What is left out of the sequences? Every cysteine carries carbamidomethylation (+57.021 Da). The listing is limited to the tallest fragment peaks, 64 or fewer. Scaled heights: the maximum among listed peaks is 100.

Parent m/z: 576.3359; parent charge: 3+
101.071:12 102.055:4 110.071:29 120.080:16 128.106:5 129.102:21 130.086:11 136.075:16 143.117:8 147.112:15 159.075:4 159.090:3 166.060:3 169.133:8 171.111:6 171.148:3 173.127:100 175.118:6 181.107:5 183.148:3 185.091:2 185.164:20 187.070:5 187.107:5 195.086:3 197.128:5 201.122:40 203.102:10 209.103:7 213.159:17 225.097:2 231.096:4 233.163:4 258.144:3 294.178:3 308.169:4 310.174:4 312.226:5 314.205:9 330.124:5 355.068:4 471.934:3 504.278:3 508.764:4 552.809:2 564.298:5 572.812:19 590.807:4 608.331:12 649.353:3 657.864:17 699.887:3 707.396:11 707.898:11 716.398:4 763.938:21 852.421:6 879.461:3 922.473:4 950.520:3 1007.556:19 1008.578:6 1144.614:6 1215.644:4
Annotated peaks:
y_1 147.112
y_2 310.174
y_9 1007.556
y_9^2 504.278
y_10 1144.614
y_10^2 572.812
y_11 1215.644
y_11^2 608.331
y_12^2 657.864
y_13^2 707.396
y_13^3 471.934
y_14^2 763.938
b_2 201.122
b_3 314.205
y_1-H2O 129.102
y_1-NH3 130.086
y_10-NH3^2 564.298
y_12-NH3^2 649.353
a_2 173.127
internal VA-CO 143.117
internal VA 171.111
internal AH-CO 181.107
internal VL-CO 185.164
internal HG 195.086
internal AH 209.103
internal VL 213.159
internal VAH 308.169
internal VLV 312.226
immonium H 110.071
immonium Y 136.075
y_13^2 isotope 707.898
Peptide: TVLVVAHGNSLRGLYK
P(correct): 0.99
Modifications: none
Elemental formula: C78H131N23O21
Monoisotopic mass: 1725.9890 Da
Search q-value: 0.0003
Precursor neutral mass: 1725.986 Da
Order not fixed by the main ion series: T1-V2, G8-L14

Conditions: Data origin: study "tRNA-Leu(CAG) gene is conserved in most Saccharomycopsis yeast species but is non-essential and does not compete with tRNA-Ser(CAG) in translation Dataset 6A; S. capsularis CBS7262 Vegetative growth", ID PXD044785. The sample was sourced from Saccharomycopsis capsularis. Conditions of this sample: strain: CBS7262; material: cells; time: vegetative growth, 3 days; medium: YPD agar. Protein cleavage by trypsin. MS/MS on Q Exactive, fragmentation by HCD.